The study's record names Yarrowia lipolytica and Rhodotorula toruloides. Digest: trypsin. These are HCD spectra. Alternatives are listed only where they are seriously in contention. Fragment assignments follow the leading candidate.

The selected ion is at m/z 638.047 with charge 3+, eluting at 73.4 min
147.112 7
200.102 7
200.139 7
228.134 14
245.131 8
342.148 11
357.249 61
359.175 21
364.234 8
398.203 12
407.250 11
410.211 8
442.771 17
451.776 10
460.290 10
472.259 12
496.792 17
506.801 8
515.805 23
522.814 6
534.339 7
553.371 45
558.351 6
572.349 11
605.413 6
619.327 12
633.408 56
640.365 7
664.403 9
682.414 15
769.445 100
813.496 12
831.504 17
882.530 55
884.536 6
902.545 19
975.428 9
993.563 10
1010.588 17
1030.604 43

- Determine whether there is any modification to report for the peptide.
  No modifications to list.

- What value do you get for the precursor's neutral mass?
  The neutral mass is 1911.119 Da, from (m/z − 1.00728) × 3.

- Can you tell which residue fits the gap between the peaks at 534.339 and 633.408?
  The observed gap, 99.069, agrees with the residue mass of valine (V), 99.068.

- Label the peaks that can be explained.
  147.11 (y1 +K), 357.25 (y3 +PL), 553.37 (y5 +PV), 682.41 (y6 +E), 769.45 (y7 +S), 882.53 (y8 +L), 1010.59 (y9 +Q), 640.37 (y12++ +PTA), 364.23 (b3 +LIH), 534.34 (b5 +LG), 633.41 (b6 +V), 831.50 (b8 +PT), 902.55 (b9 +A), 451.78 (b9++), 1030.60 (b10 +Q), 515.81 (b10++), 572.35 (b11++ +L), 664.40 (y6-H2O), 993.56 (y9-NH3), 496.79 (y9-H2O++), 813.50 (b8-H2O), 407.25 (b8-H2O++), 884.54 (b9-H2O), 442.77 (b9-H2O++), 506.80 (b10-H2O++), 605.41 (a6), 200.10 (internal AQ), 398.20 (internal PTAQ)

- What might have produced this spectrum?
  1. LIHLGVPTAQLSEPVPLK [99%]

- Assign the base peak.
  m/z 769.445 is due to y7, that is, the last 7 residues (SEPVPLK), charge 1+.